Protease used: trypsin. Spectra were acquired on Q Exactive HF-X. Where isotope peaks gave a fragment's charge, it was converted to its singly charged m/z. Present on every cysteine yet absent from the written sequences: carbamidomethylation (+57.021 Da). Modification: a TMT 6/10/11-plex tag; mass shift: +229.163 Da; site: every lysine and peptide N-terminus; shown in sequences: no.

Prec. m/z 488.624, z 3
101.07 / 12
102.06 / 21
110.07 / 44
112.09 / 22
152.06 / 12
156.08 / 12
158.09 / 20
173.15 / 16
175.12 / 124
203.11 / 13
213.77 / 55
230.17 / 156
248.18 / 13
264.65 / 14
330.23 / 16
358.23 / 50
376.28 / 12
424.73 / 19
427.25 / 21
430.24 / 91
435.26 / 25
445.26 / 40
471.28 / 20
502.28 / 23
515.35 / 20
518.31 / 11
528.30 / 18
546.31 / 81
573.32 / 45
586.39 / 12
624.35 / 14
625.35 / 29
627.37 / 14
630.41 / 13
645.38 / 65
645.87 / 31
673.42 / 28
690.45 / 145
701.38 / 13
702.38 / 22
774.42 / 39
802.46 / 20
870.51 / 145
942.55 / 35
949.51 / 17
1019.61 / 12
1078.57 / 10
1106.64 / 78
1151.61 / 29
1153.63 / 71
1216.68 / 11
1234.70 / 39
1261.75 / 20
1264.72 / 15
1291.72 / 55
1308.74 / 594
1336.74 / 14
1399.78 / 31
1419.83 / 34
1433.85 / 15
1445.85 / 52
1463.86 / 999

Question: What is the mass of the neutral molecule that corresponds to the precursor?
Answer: With 1.00728 as the proton mass, (m/z − 1.00728) × 3 = 1462.850 Da.

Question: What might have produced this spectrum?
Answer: QSTVESAKR [99%]

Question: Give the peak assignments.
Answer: imm(Q) = 101.07, imm(E) = 102.06, imm(R-NH3) = 112.09, y1-NH3 = 158.09, y1 = 175.12, tag ion = 230.17, a1 = 330.23, b1 = 358.23, b2-H2O = 427.25, b2 = 445.26, y2-NH3 = 515.35, a3 = 518.31, b3-H2O = 528.30, b3 = 546.31, y3-NH3 = 586.39, b4-H2O = 627.37, b4 = 645.38, y4-NH3 = 673.42, y4 = 690.45, b5 = 774.42, y5-NH3 = 802.46, y7 = 1019.61, y8 = 1106.64, precursor = 1463.86

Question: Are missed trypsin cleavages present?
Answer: Missed cleavage count: 1; located after K8.

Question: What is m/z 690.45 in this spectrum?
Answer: Assignment for m/z 690.45: y4, i.e. the last 4 residues (SAKR), charge 1+.

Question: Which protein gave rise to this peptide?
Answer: C-1-tetrahydrofolate synthase, cytoplasmic (MTHFD1, P11586), residues 285 to 293.

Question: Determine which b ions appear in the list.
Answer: b1, b2, b3, b4 and b5.